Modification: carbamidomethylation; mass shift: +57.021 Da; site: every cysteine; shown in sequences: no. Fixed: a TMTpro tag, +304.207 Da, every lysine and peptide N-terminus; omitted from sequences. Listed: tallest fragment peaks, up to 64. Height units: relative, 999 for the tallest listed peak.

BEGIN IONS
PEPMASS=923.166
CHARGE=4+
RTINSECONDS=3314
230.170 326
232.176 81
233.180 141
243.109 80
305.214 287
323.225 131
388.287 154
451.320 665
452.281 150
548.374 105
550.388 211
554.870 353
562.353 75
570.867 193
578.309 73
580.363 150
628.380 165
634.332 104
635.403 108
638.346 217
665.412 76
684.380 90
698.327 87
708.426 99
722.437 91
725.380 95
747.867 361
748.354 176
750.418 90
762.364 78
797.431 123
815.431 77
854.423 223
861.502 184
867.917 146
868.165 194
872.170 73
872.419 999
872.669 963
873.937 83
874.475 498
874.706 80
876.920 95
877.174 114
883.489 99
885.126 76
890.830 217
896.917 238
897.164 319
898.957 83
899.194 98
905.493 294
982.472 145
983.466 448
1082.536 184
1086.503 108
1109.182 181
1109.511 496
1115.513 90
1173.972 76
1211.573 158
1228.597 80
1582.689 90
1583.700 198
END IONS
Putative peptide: FGES[Phospho]EEVEMEVES[Phospho]DEEDDKQEK, probability 90%
Modified residues: phosphorylation on S4 and phosphorylation on S13 | Molecular formula: C130[13C]21H238N28[15N]6O65P2S | Theoretical neutral mass: 3688.6086 Da | Bond coverage: 8 of 21 | Protein: Splicing factor 3A subunit 1 (SF3A1, Q15459) | Protein's organism: Homo sapiens | Measured neutral mass: 3688.635 Da | Residues whose order the peaks leave open: G2-E3, S4-E15, E16-D17
What each peak is:
- y1+, 451.320
- y2+, 580.363
- y3+, 708.426
- y4++, 570.867
- y5++, 628.380
- y7++, 750.418
- b1+, 452.281
- b3+, 638.346
- y2-H2O+, 562.353
- intact tag, 305.214

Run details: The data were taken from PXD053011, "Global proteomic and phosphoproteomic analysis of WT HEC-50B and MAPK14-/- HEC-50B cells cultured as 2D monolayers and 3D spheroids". Organism: Homo sapiens. The peptides come from proteins digested with trypsin. Instrument: Orbitrap Exploris 480, HCD.